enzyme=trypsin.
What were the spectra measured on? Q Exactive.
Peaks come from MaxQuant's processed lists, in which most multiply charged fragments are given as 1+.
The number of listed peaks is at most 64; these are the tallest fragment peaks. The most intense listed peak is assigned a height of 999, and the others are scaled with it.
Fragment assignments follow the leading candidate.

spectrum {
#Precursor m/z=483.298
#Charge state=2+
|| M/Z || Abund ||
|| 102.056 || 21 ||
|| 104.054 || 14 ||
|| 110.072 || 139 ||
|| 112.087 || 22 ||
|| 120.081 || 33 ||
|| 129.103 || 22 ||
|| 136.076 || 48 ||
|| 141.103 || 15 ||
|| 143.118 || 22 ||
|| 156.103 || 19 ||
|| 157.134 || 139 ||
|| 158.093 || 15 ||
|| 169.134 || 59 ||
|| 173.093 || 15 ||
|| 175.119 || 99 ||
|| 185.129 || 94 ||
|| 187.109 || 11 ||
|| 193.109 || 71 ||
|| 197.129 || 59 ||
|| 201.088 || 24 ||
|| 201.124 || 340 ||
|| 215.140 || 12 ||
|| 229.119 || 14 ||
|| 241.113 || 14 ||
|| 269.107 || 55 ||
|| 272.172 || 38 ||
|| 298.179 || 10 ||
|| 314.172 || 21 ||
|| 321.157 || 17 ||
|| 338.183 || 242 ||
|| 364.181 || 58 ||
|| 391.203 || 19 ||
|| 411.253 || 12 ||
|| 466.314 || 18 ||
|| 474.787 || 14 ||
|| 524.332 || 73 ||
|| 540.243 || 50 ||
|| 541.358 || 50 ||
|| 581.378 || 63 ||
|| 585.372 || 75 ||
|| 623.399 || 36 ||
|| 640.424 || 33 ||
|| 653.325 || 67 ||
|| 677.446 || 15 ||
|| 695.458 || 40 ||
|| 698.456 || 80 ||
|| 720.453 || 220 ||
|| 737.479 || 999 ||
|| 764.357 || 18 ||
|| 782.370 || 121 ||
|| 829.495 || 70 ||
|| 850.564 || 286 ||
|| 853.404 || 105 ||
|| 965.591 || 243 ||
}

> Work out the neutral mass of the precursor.
First m/z − 1.00728, then × 2: 964.581 Da.

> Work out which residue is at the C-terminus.
R = arginine.

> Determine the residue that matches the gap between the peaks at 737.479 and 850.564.
The residue matching the gap of 113.085 is leucine or isoleucine (L/I), residue mass 113.084.

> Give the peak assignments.
737.479 → y6
201.124 → a2
850.564 → y7
965.591 → precursor
720.453 → y6-NH3
175.119 → y1
524.332 → y4-NH3
169.134 → internal PV-CO
197.129 → internal PV
541.358 → y4
272.172 → y2
623.399 → y5-NH3
640.424 → y5
112.087 → imm R-NH3
466.314 → internal PVLR
158.093 → y1-NH3
229.119 → b2
474.787 → precursor-NH3²⁺
298.179 → a3

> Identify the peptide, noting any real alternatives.
DIPVLRPR
Confidence: confident, 99%

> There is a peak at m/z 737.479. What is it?
m/z 737.479 is labelled y6, which refers to the last 6 residues (PVLRPR), charge 1+.

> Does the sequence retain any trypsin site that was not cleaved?
None were missed.